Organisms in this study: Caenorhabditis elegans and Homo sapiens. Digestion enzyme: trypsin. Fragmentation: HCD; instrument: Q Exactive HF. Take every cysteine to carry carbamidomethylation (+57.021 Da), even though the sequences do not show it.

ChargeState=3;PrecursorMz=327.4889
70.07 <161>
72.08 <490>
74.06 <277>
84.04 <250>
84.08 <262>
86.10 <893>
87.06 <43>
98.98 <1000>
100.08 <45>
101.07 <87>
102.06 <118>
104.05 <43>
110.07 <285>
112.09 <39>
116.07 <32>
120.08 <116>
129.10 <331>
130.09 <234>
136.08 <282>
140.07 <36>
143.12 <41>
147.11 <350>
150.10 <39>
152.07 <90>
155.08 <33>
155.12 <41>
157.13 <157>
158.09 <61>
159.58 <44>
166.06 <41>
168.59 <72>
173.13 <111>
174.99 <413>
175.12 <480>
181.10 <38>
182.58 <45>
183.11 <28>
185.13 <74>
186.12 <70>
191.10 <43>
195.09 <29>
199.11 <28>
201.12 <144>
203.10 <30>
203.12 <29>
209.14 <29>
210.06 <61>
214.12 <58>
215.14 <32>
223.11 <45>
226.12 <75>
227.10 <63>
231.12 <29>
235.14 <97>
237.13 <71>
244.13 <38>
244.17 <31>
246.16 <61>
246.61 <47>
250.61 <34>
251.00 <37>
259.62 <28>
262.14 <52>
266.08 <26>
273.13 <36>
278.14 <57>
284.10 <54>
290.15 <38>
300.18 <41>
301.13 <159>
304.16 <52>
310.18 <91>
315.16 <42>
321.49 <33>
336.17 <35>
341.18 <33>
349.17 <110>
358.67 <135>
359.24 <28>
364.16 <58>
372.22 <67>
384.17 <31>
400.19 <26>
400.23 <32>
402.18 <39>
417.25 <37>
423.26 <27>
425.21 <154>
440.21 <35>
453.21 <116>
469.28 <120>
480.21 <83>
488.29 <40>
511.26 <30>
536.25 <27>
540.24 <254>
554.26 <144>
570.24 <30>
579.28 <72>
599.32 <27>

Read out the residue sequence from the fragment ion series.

Charge 3+ and m/z 327.4889 put the neutral mass of the precursor at 979.445 Da.

y series, read from the C-terminus, starting from water plus a proton (19.018):
y1 147.11: +128.09 = K
y2 262.14: +115.03 = D
y3 349.17: +87.03 = S
y4 480.21: +131.04 = M
y5 579.28: +99.07 = V
Going from the last y ion to the whole peptide (MH+): 401.17 = a gap that this step does not resolve

The steps fix <gap 401.17>VMSDK, where a mass stands for residues that they leave open.

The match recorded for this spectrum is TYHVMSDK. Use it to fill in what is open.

The gap of 401.17 is TYH, calculated 401.170.
Total: 979.443 Da calculated, 979.445 Da from the precursor.

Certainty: firm
Peak labels:
y1+: 147.11
y1++: 74.06
y2+: 262.14
y3+: 349.17
y4+: 480.21
y5+: 579.28
y5++: 290.15
y6++: 358.67
y7++: 440.21
b3+: 402.18
y1-H2O+: 129.10
y1-NH3+: 130.09
y2-H2O+: 244.13
b3-H2O+: 384.17
imm. V: 72.08
imm. K-NH3: 84.08
imm. M: 104.05
imm. H: 110.07
imm. Y: 136.08